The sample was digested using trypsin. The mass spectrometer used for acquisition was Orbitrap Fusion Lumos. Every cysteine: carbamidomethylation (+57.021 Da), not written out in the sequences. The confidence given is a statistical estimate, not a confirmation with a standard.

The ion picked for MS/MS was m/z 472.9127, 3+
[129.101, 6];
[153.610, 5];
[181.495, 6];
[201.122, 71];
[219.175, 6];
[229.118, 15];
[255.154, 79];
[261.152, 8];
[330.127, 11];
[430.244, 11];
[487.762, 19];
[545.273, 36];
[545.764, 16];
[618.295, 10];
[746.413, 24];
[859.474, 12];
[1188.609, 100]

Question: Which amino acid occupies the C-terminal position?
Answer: Lysine, written K.

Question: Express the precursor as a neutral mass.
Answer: 1415.716 Da, obtained as 3 × (m/z − 1.00728).

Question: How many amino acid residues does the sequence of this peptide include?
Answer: It has 13 residues.

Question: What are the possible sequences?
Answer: DLVDDLKDELGGK
ID confidence: 0.99

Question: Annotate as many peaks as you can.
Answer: 261.15 [y3 +GGK], 746.41 [y7], 859.47 [y8 +L], 430.24 [y8^2], 487.76 [y9^2 +D], 545.27 [y10^2 +D], 1188.61 [y11 +V], 229.12 [b2 +DL], 129.10 [y1-H2O], 201.12 [a2], 330.13 [int VDD]

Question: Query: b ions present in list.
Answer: b2.

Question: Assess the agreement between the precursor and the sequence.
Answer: That is an error of +1.3 ppm, since the calculated m/z is 472.9121.

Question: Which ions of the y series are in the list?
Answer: y3, y7, y8, y9, y10 and y11.

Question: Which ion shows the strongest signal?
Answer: The identity of the m/z 1188.609 peak is y11: the last 11 residues (VDDLKDELGGK), charge 1+.